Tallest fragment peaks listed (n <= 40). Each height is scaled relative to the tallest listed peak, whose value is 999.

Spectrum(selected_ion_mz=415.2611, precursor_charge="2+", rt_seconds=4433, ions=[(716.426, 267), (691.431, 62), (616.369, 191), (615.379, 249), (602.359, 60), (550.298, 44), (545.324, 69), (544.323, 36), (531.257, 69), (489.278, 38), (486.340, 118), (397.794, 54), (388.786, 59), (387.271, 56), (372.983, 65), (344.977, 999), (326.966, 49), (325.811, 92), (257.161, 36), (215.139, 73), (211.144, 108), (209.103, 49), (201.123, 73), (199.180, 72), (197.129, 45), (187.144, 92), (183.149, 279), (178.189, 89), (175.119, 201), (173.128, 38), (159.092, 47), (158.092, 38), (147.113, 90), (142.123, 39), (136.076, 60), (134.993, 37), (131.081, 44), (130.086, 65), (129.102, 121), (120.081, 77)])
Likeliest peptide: ITEVLVR (very strong)
Formula: C37H68N10O11
Calculated mass: 828.5069 Da
Error: +0.9 ppm
Matched intensity: 27%
Protein match: GTP-binding protein 2 (GTPBP2, Q9BX10)
Protein's organism: Homo sapiens
Ions assigned:
* 175.119 = y1
* 387.271 = y3
* 486.340 = y4
* 615.379 = y5
* 716.426 = y6
* 215.139 = b2
* 158.092 = y1-NH3
* 257.161 = y2-NH3
* 197.129 = b2-H2O
* 187.144 = a2

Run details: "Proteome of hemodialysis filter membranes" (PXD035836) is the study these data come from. Organism: Homo sapiens. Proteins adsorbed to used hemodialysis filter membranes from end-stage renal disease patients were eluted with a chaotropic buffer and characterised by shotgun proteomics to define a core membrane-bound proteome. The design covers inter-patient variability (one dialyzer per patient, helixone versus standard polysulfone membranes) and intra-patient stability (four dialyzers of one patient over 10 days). The sample: material: hemodialysis membrane eluate; clinical group: end stage renal disease; treatment: hemodialysis; extract: chaotropic buffer elution; method: Orbitrap Fusion Lumos. Protease for the digest: trypsin. Fragmentation | HCD.